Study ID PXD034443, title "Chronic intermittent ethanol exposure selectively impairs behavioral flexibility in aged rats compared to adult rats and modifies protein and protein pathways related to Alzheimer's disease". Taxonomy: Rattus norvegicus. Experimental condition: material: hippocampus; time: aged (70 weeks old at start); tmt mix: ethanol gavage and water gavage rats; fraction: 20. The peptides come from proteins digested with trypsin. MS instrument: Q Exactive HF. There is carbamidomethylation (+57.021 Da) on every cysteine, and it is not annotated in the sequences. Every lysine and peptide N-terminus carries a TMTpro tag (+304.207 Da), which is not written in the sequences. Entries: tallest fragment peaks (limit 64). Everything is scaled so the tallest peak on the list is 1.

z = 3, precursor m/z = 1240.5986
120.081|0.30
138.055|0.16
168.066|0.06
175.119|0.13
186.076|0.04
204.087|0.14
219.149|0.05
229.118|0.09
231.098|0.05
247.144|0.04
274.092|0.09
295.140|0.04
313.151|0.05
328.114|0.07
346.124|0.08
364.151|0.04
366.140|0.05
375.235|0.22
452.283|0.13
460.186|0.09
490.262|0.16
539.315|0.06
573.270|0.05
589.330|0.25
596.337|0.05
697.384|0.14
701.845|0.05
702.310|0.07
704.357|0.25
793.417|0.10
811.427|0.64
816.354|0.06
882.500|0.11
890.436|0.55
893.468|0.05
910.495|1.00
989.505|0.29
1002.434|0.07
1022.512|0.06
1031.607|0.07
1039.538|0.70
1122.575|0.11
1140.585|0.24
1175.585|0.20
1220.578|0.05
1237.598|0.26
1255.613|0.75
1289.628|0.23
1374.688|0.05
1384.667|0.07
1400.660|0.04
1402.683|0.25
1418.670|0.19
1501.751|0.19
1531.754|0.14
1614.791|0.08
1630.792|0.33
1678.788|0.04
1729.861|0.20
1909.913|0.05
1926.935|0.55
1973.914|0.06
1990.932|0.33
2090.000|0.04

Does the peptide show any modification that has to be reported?
The answer is yes: oxidation on M17.

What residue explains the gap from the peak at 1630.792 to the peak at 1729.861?
The residue matching the gap of 99.069 is valine (V), residue mass 99.068.

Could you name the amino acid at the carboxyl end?
R = arginine.

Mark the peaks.
910.495 [b(6)] | 1255.613 [b(9)] | 1039.538 [b(7)] | 811.427 [b(5)] | 890.436 [y(7)] | 1926.935 [y(16)-CH4SO] | 1990.932 [y(16)] | 1630.792 [b(12)] | 120.081 [immonium F] | 989.505 [y(8)] | 1237.598 [b(9)-H2O] | 589.330 [y(5)] | 1402.683 [b(10)] | 704.357 [y(6)] | 1140.585 [b(8)] | 1289.628 [y(10)] | 375.235 [y(3)] | 1175.585 [y(9)] | 1729.861 [b(13)] | 1418.670 [y(11)] | 1501.751 [b(11)] | 490.262 [y(4)] | 697.384 [b(4)] | 1531.754 [y(12)] | 175.119 [y(1)] | 452.283 [b(1)] | 882.500 [a(6)] | 1122.575 [b(8)-H2O] | 793.417 [b(5)-H2O] | 460.186 [internal PSQM[+15.9949]] | 229.118 [internal VE] | 1614.791 [y(13)-CH4SO] | 346.124 [internal ETD] | 1384.667 [b(10)-H2O] | 702.310 [internal PSQM[+15.9949]LE] | 328.114 [internal ETD-H2O] | 1022.512 [b(7)-NH3] | 539.315 [b(2)] | 1973.914 [y(16)-NH3] | 1374.688 [a(10)] | 596.337 [b(3)] | 313.151 [internal PSQ] | 893.468 [b(6)-NH3] | 573.270 [internal PSQM[+15.9949]L] | 231.098 [internal ET] | 219.149 [internal FV-CO] | 364.151 [internal TDF] | 295.140 [internal PSQ-H2O] | 2090.000 [y(17)] | 247.144 [internal FV] | 1678.788 [y(13)] | 1400.660 [y(11)-H2O]

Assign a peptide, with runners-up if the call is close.
#1 FSGTNVETDFVEVPSQM[+15.9949]LENWVWDVDSLR: firm, 99%